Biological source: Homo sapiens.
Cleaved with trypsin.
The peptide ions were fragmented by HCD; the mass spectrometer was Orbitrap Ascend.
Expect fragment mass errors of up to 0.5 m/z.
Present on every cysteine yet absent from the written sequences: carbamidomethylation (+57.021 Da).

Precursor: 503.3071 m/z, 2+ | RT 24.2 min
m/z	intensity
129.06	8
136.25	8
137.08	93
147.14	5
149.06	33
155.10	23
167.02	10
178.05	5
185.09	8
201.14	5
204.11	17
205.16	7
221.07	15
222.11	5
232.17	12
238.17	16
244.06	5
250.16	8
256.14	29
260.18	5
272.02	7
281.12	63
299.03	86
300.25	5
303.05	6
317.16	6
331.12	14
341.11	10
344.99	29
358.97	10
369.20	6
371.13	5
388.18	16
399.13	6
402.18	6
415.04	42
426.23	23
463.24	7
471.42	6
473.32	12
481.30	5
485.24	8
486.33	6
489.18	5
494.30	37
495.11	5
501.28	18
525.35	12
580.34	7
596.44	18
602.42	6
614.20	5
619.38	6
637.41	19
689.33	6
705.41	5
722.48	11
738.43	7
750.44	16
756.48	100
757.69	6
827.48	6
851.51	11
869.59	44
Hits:
1. K(+8)ICAVGITK(+8) [near certain, 99%]
Formula: C31[13C]12H80N8[15N]4O12S | Share of listed intensity explained: 55% | From protein: Exportin-2 (CSE1L, P55060) | Protein positions: 840-848 | Protein's organism: Homo sapiens | Neutral mass: 1004.600 Da | Residues the ladder does not order: none
Fragment matches: 137.08 -> y1-H2O, 155.10 -> y1, 232.17 -> b2-H2O, 238.17 -> y2-H2O, 250.16 -> b2, 256.14 -> y2, 299.03 -> y6++, 369.20 -> y3, 463.24 -> b4-H2O, 481.30 -> b4, 494.30 -> parent-H2O++, 525.35 -> y5, 580.34 -> b5, 596.44 -> y6, 619.38 -> b6-H2O, 637.41 -> b6, 722.48 -> a7, 738.43 -> y7-H2O, 750.44 -> b7, 756.48 -> y7, 851.51 -> b8, 869.59 -> y8